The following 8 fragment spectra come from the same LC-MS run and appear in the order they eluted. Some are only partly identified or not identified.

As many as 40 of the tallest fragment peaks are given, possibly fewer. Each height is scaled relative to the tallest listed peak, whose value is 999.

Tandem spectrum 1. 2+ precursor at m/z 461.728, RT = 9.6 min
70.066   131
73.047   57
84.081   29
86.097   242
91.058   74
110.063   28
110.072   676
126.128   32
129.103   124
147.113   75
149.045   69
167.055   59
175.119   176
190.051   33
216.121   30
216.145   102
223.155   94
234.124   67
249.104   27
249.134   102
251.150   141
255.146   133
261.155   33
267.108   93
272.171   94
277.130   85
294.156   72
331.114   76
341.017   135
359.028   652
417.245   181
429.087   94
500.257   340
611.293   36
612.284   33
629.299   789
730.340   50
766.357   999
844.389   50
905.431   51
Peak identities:
  70.066 Imm-P
  86.097 Imm-L/I
  110.072 Imm-H
  129.103 a1
  175.119 y1
  255.146 y2-NH3
  267.108 int(HE)
  272.171 y2
  294.156 b2
  500.257 y4
  611.293 y5-H2O
  629.299 y5
  766.357 y6
Potential peptides:
- [Carbamyl]-LHENNPR 85%
Intensity explained: 61%; Source protein: Protein S100-A9 (S100a9, P31725); Residues: 95-101

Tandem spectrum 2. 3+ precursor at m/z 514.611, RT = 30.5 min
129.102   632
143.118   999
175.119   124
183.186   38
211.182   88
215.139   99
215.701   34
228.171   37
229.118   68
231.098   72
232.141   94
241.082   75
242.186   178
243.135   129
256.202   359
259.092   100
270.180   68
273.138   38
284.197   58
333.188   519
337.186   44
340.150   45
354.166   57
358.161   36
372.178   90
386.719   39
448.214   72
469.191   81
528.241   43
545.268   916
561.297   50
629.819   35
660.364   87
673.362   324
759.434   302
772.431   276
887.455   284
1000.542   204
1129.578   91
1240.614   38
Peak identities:
  143.118 a1
  175.119 y1
  215.139 int(IE-CO)
  228.171 int(VK)
  229.118 int(LD)
  231.098 int(EE-CO)
  241.082 int(EE-H2O)
  243.135 int(IE)
  256.202 a2
  259.092 int(EE)
  273.138 y5 2+
  284.197 b2
  333.188 y3
  337.186 y6 2+
  340.150 int(ELD-H2O)
  354.166 int(IEE-H2O)
  358.161 int(ELD)
  372.178 int(IEE)
  386.719 y7 2+
  448.214 y4
  528.241 y5-NH3
  545.268 y5
  629.819 y11 2+
  673.362 y6
  772.431 y7
  887.455 y8
  1000.542 y9
  1129.578 y10
  1240.614 y11-H2O
Potential peptides:
- [Carbamidomethyl]-IIEELDVKPDGTR 65%

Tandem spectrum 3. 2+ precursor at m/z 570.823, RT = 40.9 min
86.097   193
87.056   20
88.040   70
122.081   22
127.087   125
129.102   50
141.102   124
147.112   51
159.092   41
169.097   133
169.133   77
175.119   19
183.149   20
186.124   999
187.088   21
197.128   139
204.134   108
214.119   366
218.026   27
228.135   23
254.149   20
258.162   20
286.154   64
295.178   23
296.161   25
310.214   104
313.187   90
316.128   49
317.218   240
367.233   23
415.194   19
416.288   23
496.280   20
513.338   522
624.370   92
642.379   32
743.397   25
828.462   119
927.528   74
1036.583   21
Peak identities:
  86.097 Imm-L/I
  87.056 a1
  129.102 y1-H2O
  147.112 y1
  159.092 Imm-W
  169.133 int(PV-CO)
  186.124 a2
  197.128 int(PV)
  204.134 y2
  214.119 b2
  258.162 int(VW-CO)
  286.154 int(VW)
  295.178 b3-H2O
  296.161 b3-NH3
  310.214 int(PVL)
  313.187 b3
  316.128 int(WE)
  317.218 y3
  367.233 int(PVLG)
  415.194 int(VWE)
  416.288 y4
  513.338 y5
  624.370 y6-H2O
  642.379 y6
  828.462 y7
  927.528 y8
Potential peptides:
- NVVWEPVLGK 99%
Intensity explained: 84%; Source protein: Collagen alpha-1(XII) chain (Col12a1, Q60847); Residues: 1583-1592

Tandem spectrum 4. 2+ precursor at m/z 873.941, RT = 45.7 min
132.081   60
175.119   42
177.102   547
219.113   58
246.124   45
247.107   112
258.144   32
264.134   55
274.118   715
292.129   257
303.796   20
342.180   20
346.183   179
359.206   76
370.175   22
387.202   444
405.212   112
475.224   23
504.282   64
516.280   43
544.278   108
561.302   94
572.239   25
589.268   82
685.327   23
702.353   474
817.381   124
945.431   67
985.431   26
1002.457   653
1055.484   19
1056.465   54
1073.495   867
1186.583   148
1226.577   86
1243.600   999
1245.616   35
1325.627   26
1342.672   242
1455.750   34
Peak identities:
  175.119 y1
  177.102 a1
  264.134 a2
  274.118 b2-H2O
  292.129 b2
  346.183 y3
  387.202 b3-H2O
  405.212 b3
  475.224 y4
  504.282 b4
  561.302 b5
  572.239 y5-NH3
  589.268 y5
  685.327 y6-NH3
  702.353 y6
  817.381 y7
  945.431 y8
  985.431 y9-NH3
  1002.457 y9
  1055.484 y10-H2O
  1056.465 y10-NH3
  1073.495 y10
  1186.583 y11
  1226.577 y12-NH3
  1243.600 y12
  1342.672 y13
  1455.750 y14
Potential peptides:
- [Carbamidomethyl]-FSLVGIAGQDLNEGNR 65%

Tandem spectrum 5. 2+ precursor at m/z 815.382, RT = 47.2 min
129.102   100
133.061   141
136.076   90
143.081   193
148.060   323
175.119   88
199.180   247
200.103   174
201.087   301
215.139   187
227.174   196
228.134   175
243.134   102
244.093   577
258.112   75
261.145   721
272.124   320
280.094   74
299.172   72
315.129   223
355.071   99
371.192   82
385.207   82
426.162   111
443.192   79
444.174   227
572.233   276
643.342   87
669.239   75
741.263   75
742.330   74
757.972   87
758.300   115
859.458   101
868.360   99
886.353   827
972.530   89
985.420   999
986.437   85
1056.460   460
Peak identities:
  143.081 int(AA)
  148.060 y1
  199.180 int(IL-CO)
  200.103 int(QA)
  201.087 int(AE)
  227.174 int(IL)
  228.134 int(QV)
  243.134 y2-H2O
  244.093 b2
  261.145 y2
  272.124 int(AAE)
  299.172 int(AQV)
  315.129 b3
  371.192 int(VAAE)
  385.207 int(AAEI)
  426.162 b4-NH3
  443.192 b4
  444.174 int(AQED)
  572.233 b5
  741.263 b7-NH3
  758.300 b7
  886.353 b8
  985.420 b9
  1056.460 b10
Potential peptides:
- DQAQEDAQVAAEILE 99%
Intensity explained: 82%; Source protein: Annexin A6 (Anxa6, P14824); Residues: 517-531

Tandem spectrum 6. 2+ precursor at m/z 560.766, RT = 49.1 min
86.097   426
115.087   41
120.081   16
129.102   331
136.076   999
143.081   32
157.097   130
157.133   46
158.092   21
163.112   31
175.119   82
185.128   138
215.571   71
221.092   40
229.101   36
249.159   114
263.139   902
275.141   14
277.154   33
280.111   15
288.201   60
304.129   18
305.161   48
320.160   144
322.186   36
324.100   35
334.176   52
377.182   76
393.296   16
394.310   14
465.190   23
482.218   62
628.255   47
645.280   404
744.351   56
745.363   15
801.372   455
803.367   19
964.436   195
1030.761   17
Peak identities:
  86.097 Imm-L/I
  120.081 Imm-F
  129.102 a1
  136.076 Imm-Y
  157.097 b1
  158.092 y1-NH3
  175.119 y1
  221.092 int(YG)
  263.139 int(VY)
  305.161 y2-NH3
  320.160 b2
  322.186 y2
  324.100 int(YC[Carbamidomethyl])
  377.182 b3
  465.190 y3-NH3
  482.218 y3
  628.255 y4-NH3
  645.280 y4
  744.351 y5
  801.372 y6
  964.436 y7
Potential peptides:
- [Carbamyl]-LYGVYC[Carbamidomethyl]FR 90%
Intensity explained: 85%; Source protein: Hyaluronan and proteoglycan link protein 1 (Hapln1, Q9QUP5); Residues: 346-353

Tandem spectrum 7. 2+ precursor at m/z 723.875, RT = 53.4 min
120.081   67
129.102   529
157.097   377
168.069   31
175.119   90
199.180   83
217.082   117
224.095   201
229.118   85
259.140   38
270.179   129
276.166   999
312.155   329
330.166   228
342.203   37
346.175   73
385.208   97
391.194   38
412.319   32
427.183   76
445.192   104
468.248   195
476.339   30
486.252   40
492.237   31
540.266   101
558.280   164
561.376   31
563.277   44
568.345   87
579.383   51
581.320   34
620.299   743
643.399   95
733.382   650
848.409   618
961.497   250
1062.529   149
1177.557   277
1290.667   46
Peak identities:
  129.102 a1
  157.097 b1
  175.119 y1
  217.082 int(DT)
  229.118 int(ID)
  259.140 y2-NH3
  270.179 b2
  276.166 y2
  312.155 int(IDT-H2O)
  330.166 int(IDT)
  342.203 int(LDI)
  385.208 b3
  391.194 y3
  445.192 int(DTLD)
  468.248 b4-H2O
  486.252 b4
  492.237 y4
  563.277 y5
  581.320 b5-H2O
  620.299 y6
  733.382 y7
  848.409 y8
  961.497 y9
  1062.529 y10
  1177.557 y11
  1290.667 y12
Potential peptides:
- [Carbamyl]-IIDTLDIGATDTR 90%
Intensity explained: 85%; Source protein: Matrilin-3 (Matn3, O35701); Residues: 104-116

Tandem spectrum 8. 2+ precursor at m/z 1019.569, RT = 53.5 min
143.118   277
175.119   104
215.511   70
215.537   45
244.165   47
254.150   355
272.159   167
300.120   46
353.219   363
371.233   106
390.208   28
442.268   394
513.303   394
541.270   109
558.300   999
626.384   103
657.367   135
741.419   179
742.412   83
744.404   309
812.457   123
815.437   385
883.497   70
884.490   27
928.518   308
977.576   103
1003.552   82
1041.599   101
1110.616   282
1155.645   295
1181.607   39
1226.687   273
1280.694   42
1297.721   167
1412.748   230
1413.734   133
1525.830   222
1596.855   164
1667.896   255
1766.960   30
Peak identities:
  143.118 a1
  175.119 y1
  244.165 a2
  254.150 b2-H2O
  272.159 b2
  353.219 b3-H2O
  371.233 b3
  390.208 y3
  442.268 b4
  513.303 b5
  541.270 y5-NH3
  558.300 y5
  626.384 b6
  657.367 y6
  741.419 b7
  744.404 y7
  812.457 b8
  815.437 y8
  883.497 b9
  928.518 y9
  1041.599 y10
  1110.616 b11
  1155.645 y11
  1226.687 y12
  1280.694 y13-NH3
  1297.721 y13
  1412.748 y14
  1525.830 y15
  1596.855 y16
  1667.896 y17
  1766.960 y18
Potential peptides:
- [Carbamidomethyl]-ITVAALDAANLLASVPASQR 75%

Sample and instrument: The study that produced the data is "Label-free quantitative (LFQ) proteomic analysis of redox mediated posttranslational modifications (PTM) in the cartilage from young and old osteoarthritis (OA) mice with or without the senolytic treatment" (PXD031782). Material from Mus musculus was analysed. The study asks whether intra-articular senolytic treatment (UBX0101, a p53/MDM2 interaction inhibitor) changes oxidative post-translational modifications (advanced glycation and lipoxidation end products) and protein abundance in knee joint cartilage of young and aged mice with surgically induced osteoarthritis. Young (10 week) and aged (19 month) male mice received anterior cruciate ligament transection and then vehicle or UBX0101 injections, and cartilage proteins were analysed by label-free proteomics. Sample conditions: strain: C57BL/6; material: knee joint cartilage; health: osteoarthritis (anterior cruciate ligament transection). Proteins were cut into peptides with trypsin. Acquisition was done on Q Exactive HF.